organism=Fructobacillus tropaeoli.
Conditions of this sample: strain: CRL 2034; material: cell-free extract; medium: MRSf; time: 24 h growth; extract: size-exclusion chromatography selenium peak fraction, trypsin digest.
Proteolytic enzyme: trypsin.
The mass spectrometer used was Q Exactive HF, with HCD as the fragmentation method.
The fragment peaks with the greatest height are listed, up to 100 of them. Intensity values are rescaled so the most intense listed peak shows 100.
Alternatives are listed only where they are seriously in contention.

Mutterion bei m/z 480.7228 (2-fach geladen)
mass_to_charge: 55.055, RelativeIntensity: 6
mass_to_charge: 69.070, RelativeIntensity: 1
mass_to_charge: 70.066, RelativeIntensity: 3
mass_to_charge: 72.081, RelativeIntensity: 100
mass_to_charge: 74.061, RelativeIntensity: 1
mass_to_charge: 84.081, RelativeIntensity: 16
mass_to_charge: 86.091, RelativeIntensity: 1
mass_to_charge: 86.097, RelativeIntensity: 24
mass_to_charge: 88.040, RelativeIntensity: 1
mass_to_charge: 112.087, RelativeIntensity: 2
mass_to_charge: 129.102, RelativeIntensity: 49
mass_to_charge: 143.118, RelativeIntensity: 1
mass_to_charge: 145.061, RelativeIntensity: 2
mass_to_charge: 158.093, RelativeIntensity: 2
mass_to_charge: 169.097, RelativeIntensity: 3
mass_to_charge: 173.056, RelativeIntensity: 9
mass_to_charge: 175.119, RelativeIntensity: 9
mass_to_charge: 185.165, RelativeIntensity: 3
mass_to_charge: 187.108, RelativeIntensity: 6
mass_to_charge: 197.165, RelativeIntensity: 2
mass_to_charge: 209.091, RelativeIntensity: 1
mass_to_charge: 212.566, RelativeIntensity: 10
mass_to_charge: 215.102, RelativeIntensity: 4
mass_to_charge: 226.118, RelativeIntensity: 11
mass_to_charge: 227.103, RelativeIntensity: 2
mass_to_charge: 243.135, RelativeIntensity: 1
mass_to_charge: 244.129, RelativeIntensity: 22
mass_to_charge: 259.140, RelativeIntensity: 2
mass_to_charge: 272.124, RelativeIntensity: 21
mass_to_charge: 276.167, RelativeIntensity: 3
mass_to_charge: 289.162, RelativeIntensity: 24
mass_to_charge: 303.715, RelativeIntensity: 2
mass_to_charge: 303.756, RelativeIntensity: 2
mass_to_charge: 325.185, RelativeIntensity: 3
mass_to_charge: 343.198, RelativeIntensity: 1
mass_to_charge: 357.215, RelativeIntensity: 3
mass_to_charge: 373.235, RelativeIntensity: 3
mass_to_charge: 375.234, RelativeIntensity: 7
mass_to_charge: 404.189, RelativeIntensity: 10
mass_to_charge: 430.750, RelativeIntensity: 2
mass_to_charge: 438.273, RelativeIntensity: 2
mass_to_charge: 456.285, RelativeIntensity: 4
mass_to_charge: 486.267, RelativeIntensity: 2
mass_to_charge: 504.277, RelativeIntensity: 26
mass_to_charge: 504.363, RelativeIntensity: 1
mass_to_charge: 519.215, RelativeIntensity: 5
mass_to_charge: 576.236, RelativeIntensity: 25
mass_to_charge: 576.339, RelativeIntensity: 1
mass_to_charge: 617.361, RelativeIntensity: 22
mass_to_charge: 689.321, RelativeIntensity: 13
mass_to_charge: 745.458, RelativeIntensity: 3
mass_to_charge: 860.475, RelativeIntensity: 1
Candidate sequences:
* DGVIGN(deam)DNR (99%)
Mods: deamidation on N6
Molecular formula: C37H61N13O17
Matched intensity: 56%
Bonds covered: 7 of 8
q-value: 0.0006
Source protein: Phosphoglycerate kinase (pgk, A0A3F3H4C0)
Position in protein: 28-36
Species: Fructobacillus tropaeoli
Neutral mass: 959.431 Da
Residues the ladder does not order: D1-G2
Peak labels:
  72.081 Imm-V
  86.097 Imm-L/I
  88.040 a1
  112.087 Imm-R-NH3
  145.061 a2
  158.093 y1-NH3
  173.056 b2
  175.119 y1
  244.129 a3
  272.124 b3
  289.162 y2
  404.189 y3
  519.215 y4
  576.236 y5
  689.321 y6